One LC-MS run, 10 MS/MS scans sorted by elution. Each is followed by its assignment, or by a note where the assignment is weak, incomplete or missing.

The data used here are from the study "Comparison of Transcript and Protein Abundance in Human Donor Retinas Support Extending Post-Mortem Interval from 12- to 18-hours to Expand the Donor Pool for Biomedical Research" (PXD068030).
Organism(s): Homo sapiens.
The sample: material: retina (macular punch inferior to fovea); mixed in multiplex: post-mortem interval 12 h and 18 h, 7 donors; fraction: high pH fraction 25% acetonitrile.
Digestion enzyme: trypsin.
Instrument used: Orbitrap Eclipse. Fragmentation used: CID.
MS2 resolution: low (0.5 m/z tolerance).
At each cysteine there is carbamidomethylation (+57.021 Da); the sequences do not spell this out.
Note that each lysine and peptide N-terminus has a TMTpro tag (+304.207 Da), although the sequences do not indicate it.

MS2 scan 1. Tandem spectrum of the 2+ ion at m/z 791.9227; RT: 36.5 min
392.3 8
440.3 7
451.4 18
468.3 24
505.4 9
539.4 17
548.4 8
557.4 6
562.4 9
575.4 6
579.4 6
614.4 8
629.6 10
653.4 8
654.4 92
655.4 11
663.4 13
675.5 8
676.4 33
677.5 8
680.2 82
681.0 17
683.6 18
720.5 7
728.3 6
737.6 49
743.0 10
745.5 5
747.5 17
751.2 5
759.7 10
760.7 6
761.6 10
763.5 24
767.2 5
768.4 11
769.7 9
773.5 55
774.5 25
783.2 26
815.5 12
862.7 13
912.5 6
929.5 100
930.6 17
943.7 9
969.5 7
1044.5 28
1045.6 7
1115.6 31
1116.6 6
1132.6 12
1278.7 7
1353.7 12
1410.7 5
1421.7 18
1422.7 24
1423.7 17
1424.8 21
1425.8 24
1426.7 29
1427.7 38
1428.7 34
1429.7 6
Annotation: 440.3 a1, 451.4 y1, 468.3 b1, 539.4 b2, 614.4 y2, 654.4 b3, 655.4 b3 iso1, 728.3 y3, 768.4 b4, 783.2 precursor-H2O++, 815.5 y4, 912.5 y5-NH3, 929.5 y5, 930.6 y5 iso1, 969.5 b6, 1044.5 y6, 1045.6 y6 iso1, 1115.6 y7, 1116.6 y7 iso1, 1132.6 b7
What it could be: {"YAN(+0.98)NSNYK": "85%", "YANN(+0.98)SNYK": "10%"}
The doubt is over which residue is modified.
Error: +1.5 ppm; Share of listed intensity explained: 37%

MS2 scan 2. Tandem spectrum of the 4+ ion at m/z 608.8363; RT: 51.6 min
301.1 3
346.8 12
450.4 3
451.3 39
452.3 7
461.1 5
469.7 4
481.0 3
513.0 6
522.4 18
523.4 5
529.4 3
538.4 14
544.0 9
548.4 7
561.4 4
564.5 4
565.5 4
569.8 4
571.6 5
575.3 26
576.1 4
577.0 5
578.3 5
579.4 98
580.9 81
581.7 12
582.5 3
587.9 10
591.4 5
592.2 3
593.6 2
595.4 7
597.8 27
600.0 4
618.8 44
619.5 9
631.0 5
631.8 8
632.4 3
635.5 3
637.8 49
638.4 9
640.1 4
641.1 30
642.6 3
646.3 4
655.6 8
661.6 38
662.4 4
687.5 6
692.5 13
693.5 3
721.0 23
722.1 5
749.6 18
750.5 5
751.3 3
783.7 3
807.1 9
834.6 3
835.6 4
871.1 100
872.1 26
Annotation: 346.8 y4++, 451.3 y1, 452.3 y1 iso1, 522.4 y2, 523.4 y2 iso1, 579.4 y3, 641.1 b9++ or y9++, 646.3 b3, 692.5 y4, 693.5 y4 iso1, 721.0 b10++, 749.6 b11++, 807.1 b12++, 871.1 b13++
What it could be: {"EIVHIQAGQCGN(+0.98)QIGAK": "35%", "EIVHLQAGQCGN(+0.98)QIGAK": "35%", "EIVHIQ(+0.98)AGQCGNQIGAK": "10%", "EIVHIQAGQ(+0.98)CGNQIGAK": "10%"}

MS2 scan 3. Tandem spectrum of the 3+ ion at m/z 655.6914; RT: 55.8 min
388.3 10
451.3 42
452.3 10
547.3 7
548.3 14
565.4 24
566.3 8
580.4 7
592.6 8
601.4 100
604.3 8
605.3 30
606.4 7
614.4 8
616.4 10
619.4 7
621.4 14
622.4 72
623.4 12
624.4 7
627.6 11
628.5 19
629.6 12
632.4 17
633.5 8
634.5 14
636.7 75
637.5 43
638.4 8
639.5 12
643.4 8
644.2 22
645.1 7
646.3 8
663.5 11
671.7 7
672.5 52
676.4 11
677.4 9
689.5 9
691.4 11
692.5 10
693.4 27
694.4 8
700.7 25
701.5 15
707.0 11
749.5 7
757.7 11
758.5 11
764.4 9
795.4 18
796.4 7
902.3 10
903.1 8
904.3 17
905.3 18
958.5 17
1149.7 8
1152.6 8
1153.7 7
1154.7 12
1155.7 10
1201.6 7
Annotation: 451.3 y1, 452.3 y1 iso1, 547.3 y2-H2O, 548.3 y2-NH3, 565.4 y2, 566.3 y2 iso1, 601.4 b7++, 605.3 y3-NH3, 606.4 y3-NH3 iso1, 614.4 b3-H2O, 622.4 y3, 623.4 y3 iso1, 632.4 b3, 633.5 b3 iso1, 636.7 b8++, 663.5 b9-H2O++, 672.5 b9++, 676.4 y4-NH3, 693.4 y4, 694.4 y4 iso1, 764.4 y5, 795.4 b4, 796.4 b4 iso1, 958.5 b5, 1152.6 y8-H2O, 1153.7 y8-H2O iso1, 1201.6 b7
What it could be: {"IN(+0.98)VYYNEAAGNK": "95%"}
Error: +1.2 ppm; Share of listed intensity explained: 58%; Protein: Tubulin beta-2A chain (TUBB2A, Q13885); Location: 47-58; Species: Homo sapiens

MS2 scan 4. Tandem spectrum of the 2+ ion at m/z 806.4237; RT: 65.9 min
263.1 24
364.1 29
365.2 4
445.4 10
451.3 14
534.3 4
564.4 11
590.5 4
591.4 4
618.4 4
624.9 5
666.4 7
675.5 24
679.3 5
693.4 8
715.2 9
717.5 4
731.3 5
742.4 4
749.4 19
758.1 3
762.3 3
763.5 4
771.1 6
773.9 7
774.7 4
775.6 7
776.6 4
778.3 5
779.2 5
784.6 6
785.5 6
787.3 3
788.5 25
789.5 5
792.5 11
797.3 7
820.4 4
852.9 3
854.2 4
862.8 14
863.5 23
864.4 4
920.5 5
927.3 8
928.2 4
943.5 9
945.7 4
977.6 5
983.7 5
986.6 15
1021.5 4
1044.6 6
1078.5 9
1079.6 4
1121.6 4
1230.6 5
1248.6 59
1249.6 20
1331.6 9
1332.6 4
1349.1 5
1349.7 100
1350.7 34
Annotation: 263.1 y2, 364.1 y3, 365.2 y3 iso1, 534.3 y5, 679.3 b4, 731.3 y8-H2O, 749.4 y8, 792.5 b5, 820.4 y9, 863.5 b6, 864.4 b6 iso1, 920.5 b7, 977.6 b8, 1078.5 b9, 1079.6 b9 iso1, 1121.6 y12, 1230.6 b11-H2O, 1248.6 b11, 1249.6 b11 iso1, 1331.6 b12-H2O, 1332.6 b12-H2O iso1, 1349.7 b12, 1350.7 b12 iso1
What it could be: {"SVGMIAGGTGITPM(+15.99)": "90%", "SVGMIAGGTGITP(+15.99)M": "5%"}
The doubt is over which residue is modified.
Error: -0.3 ppm; Share of listed intensity explained: 57%; Protein: NADH-cytochrome b5 reductase 3 (CYB5R3, P00387); Location: 174-187; Species: Homo sapiens

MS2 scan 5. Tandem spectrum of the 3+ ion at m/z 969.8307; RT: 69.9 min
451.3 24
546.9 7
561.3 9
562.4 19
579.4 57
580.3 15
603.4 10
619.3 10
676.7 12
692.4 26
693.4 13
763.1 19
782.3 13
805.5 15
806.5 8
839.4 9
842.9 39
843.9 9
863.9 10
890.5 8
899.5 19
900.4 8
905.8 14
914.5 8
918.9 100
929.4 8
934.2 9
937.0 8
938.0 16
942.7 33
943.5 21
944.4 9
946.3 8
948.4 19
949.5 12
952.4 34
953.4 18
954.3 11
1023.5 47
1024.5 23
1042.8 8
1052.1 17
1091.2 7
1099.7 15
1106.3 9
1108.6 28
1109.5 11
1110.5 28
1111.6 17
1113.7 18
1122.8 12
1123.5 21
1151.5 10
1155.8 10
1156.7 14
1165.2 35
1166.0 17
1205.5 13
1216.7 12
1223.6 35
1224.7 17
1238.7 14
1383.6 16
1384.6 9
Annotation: none
What it could be: no confident match

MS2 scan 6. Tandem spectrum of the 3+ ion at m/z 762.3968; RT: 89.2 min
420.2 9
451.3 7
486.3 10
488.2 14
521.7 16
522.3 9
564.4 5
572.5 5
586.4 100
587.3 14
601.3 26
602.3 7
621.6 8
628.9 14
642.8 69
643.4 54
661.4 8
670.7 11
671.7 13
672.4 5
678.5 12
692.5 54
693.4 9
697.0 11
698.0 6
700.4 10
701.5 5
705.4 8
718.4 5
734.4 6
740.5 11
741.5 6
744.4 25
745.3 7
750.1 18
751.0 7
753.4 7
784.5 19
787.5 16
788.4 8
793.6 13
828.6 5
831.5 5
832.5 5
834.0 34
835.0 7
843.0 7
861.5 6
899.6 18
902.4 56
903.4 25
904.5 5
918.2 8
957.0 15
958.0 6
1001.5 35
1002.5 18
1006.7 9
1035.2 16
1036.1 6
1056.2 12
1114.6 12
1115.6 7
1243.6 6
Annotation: 486.3 b6++, 488.2 y4, 521.7 b7++, 586.4 b8++, 601.3 y5, 602.3 y5 iso1, 642.8 b9++, 692.5 b10++, 700.4 y6, 701.5 y6 iso1, 750.1 b11++, 784.5 b12-H2O++, 787.5 y7, 788.4 y7 iso1, 793.6 b12++, 834.0 b13-H2O++, 843.0 b13++, 899.6 b14++, 902.4 y8, 903.4 y8 iso1, 957.0 b15++, 1001.5 y9, 1002.5 y9 iso1, 1006.7 b16++, 1056.2 b17++, 1114.6 y10, 1115.6 y10 iso1, 1243.6 y11
What it could be: {"GHYTEGAELVDSVLDVVR + a sodium ion in place of a proton (+21.982 Da) (site open)": "90%"}

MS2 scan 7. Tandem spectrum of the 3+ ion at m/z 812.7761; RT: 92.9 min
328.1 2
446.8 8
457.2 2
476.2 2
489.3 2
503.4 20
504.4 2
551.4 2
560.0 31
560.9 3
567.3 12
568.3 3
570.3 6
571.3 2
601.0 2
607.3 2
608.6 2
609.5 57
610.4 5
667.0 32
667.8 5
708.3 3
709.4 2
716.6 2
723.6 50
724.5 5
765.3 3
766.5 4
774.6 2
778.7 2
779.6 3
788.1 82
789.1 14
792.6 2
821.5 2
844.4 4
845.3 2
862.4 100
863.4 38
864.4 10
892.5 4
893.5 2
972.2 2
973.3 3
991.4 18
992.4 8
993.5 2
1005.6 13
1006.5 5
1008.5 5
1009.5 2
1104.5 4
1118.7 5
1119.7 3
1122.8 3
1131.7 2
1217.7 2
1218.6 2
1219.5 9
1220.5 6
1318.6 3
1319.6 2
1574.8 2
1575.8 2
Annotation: 446.8 b5++, 476.2 y4, 503.4 b6++, 560.0 b7++, 567.3 b2, 568.3 b2 iso1, 607.3 y5, 609.5 b8++, 667.0 b9++, 708.3 y6, 709.4 y6 iso1, 723.6 b10++, 765.3 y7, 788.1 b11++, 821.5 b4, 844.4 y8-H2O, 845.3 y8-H2O iso1, 862.4 y8, 863.4 y8 iso1, 892.5 b5, 893.5 b5 iso1, 991.4 y9, 992.4 y9 iso1, 1005.6 b6, 1006.5 b6 iso1, 1104.5 y10, 1118.7 b7, 1119.7 b7 iso1, 1122.8 b18-H2O++, 1217.7 b8, 1218.6 b8 iso1, 1219.5 y11, 1220.5 y11 iso1, 1318.6 y12, 1319.6 y12 iso1, 1574.8 b11, 1575.8 b11 iso1
What it could be: {"YVPR(+0.98)AILVDLEPGTMDSVR": "85%"}
Error: +0.4 ppm; Share of listed intensity explained: 85%

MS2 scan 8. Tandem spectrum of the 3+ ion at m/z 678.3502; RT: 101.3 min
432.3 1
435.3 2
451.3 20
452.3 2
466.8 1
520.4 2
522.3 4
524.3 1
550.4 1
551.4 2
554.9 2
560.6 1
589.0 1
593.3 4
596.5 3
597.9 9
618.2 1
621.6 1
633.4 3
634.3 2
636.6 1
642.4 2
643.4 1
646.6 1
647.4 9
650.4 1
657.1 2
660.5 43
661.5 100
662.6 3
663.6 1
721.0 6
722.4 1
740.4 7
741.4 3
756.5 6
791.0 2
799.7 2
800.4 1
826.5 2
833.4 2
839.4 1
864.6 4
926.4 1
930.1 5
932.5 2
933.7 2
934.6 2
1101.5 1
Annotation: 435.3 y3, 522.3 y4, 593.3 y5, 597.9 b8++, 647.4 b9++, 721.0 b10++, 740.4 y6, 741.4 y6 iso1, 756.5 b11++, 833.4 b5, 864.6 b13-H2O++, 930.1 b14++
What it could be: {"GVEQDVDM(+15.99)VFASFIR": "90%"}
Error: +1.4 ppm; Share of listed intensity explained: 22%; Protein: Pyruvate kinase PKM (PKM, P14618); Location: 232-246; Species: Homo sapiens

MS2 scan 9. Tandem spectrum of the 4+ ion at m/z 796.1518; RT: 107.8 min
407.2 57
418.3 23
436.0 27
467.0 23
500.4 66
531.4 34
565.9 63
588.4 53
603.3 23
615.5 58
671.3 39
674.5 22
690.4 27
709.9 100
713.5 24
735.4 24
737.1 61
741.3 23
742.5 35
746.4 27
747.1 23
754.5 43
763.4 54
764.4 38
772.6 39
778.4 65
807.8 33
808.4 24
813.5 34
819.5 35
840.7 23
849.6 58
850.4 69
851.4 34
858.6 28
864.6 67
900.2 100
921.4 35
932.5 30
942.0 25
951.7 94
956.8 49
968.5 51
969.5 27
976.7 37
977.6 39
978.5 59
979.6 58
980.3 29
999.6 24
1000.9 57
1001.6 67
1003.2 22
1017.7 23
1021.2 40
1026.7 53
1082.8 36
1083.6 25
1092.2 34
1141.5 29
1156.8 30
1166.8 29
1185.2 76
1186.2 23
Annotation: 418.3 b1, 436.0 b7++, 531.4 b2, 588.4 b3, 603.3 y5, 742.5 b5, 746.4 y6-NH3, 763.4 y6, 807.8 b14++, 813.5 b6, 850.4 y7, 851.4 y7 iso1, 864.6 b15++, 900.2 b16++, 921.4 y8, 956.8 b17++, 978.5 y9, 999.6 b8, 1017.7 y19-H2O++, 1021.2 b18++, 1026.7 y19++, 1092.2 y20++, 1141.5 y10, 1156.8 y21++, 1166.8 b21++, 1185.2 y22++
What it could be: {"ILGPGAGEMVNEAALALEYGASCEDIAR": "99%"}
Error: +0.8 ppm; Share of listed intensity explained: 41%; Protein: Dihydrolipoyl dehydrogenase, mitochondrial (DLD, P09622); Location: 455-482; Species: Homo sapiens

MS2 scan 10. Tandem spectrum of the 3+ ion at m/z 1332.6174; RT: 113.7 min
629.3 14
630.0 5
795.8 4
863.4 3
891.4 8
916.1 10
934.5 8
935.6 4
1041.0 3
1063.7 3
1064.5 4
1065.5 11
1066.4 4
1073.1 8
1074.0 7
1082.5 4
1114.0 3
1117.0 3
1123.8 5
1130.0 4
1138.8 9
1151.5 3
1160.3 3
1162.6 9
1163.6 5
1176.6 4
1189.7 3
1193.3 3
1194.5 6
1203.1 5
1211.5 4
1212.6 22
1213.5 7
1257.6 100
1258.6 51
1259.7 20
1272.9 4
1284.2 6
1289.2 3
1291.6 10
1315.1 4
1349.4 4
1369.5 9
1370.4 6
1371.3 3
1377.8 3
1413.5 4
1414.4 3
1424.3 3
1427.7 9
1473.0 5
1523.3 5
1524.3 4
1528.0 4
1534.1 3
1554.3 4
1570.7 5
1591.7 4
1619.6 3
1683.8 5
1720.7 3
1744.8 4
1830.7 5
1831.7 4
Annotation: 629.3 y12++, 863.4 b6, 891.4 y8, 916.1 b14++, 934.5 b7, 935.6 b7 iso1, 1065.5 b8, 1066.4 b8 iso1, 1073.1 b17-H2O++, 1138.8 b18++, 1203.1 b19++, 1212.6 b9, 1257.6 y12, 1258.6 y12 iso1, 1369.5 b22++, 1427.7 y14, 1683.8 b13, 1830.7 b14, 1831.7 b14 iso1
What it could be: {"AAGDDEAMFIDENFCTALEYGLPPTAGWGMGIDR picked at isotope +1": "90%"}
Share of listed intensity explained: 58%; Protein: Lysine--tRNA ligase (KARS1, Q15046); Location: 520-553; Species: Homo sapiens